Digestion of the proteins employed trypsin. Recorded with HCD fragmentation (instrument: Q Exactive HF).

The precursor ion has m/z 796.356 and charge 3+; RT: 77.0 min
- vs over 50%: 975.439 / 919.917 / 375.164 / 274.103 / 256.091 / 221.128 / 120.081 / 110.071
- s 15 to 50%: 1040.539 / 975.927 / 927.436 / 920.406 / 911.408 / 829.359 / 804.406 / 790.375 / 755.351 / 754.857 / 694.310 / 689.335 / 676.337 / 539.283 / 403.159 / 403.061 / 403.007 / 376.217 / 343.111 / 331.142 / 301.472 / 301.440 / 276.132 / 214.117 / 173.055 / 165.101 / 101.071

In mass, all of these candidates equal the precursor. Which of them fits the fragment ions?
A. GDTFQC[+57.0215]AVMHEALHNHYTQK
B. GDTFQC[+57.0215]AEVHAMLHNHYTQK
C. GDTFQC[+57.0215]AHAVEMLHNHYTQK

GDTFQC[+57.0215]AVMHEALHNHYTQK, listed as A.

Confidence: 0.99
Interpreted peaks: Imm-Q at 101.071 | Imm-H at 110.071 | Imm-F at 120.081 | b2 at 173.055 | b3-18 at 256.091 | b3 at 274.103 | int(FQ) at 276.132 | int(C[+57.0215]AV) at 331.142 | y3 at 376.217 | b4-18 at 403.159 | y4 at 539.283 | y5 at 676.337 | y11(2+) at 689.335 | y12(2+) at 754.857 | y6 at 790.375 | y13(2+) at 804.406 | y15-17(2+) at 911.408 | y15(2+) at 919.917 | y7 at 927.436 | y16-17(2+) at 975.439 | y8 at 1040.539